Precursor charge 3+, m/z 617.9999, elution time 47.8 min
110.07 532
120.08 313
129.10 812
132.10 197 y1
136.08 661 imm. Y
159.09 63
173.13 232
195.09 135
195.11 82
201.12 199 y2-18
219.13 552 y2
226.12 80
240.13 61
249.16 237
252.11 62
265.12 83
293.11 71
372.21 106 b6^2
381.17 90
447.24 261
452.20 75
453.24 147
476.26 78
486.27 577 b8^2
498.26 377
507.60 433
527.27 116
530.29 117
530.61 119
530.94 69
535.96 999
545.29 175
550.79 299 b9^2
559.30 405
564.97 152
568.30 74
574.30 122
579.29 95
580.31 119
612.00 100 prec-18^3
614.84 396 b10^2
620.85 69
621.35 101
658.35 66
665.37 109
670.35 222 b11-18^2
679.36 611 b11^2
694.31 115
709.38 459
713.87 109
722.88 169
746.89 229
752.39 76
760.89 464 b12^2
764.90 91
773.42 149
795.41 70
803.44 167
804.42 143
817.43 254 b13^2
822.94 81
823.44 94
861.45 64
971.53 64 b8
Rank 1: RRTVTEIDEKEYISL
Assignment confidence: 0.99
PTMs: none; Formula: C80H134N22O28; Theoretical neutral mass: 1850.9738 Da; Error: +2.2 ppm; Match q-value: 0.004; Protein match: Proteasome activator complex subunit 3 (PSME3, P61289); Location: 203-217; Order not shown by the fragments: R1-E6, I7-D8

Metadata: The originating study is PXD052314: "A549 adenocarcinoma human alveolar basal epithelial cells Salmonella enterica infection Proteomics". Organisms in this study: Escherichia coli and Homo sapiens. The spectra come from peptides that were not subjected to protease digestion. Setup: Orbitrap Exploris 480, HCD.